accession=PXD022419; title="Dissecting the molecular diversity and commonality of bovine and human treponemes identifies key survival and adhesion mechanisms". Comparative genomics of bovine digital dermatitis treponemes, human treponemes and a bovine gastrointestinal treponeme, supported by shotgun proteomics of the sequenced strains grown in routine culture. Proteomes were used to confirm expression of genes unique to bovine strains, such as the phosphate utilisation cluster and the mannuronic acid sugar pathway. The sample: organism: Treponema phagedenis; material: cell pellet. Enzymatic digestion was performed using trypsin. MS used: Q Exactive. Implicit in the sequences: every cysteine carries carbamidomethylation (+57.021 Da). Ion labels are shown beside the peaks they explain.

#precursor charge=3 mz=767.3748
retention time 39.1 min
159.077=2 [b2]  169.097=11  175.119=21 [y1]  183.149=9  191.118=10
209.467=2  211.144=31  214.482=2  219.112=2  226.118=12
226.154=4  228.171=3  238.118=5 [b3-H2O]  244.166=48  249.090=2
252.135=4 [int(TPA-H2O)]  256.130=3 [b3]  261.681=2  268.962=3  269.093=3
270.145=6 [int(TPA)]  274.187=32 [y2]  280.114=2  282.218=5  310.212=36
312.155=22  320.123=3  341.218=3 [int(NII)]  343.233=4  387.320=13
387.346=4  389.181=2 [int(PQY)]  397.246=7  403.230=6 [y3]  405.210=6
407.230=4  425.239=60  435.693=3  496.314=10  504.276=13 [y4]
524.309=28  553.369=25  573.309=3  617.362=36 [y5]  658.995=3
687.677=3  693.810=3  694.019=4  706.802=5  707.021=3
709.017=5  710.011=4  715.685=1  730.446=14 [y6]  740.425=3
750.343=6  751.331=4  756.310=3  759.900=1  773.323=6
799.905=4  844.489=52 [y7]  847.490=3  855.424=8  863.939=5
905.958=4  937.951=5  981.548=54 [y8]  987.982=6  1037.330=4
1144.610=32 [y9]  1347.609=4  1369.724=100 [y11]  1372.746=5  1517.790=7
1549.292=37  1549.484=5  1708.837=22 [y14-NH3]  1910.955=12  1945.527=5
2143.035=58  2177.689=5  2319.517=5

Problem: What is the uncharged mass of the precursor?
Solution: 2299.103 Da, where the mass equals 3 times (m/z − 1.00728).

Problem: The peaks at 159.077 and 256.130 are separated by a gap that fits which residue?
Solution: Subtraction gives 97.053, which matches the residue mass of proline (P) (97.053).

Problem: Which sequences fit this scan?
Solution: GTPATM(ox)QNNPQYHNIITEVR 0.99

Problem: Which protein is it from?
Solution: dihydropteroate synthase (folP-B, A0A0B7GYE8, Treponema phagedenis), residues 148 to 167.

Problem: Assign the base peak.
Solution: The identity of the m/z 1369.724 peak is y11: the last 11 residues (PQYHNIITEVR), charge 1+.

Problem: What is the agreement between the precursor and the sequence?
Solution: Error +0.5 ppm vs. calculated m/z 767.3745.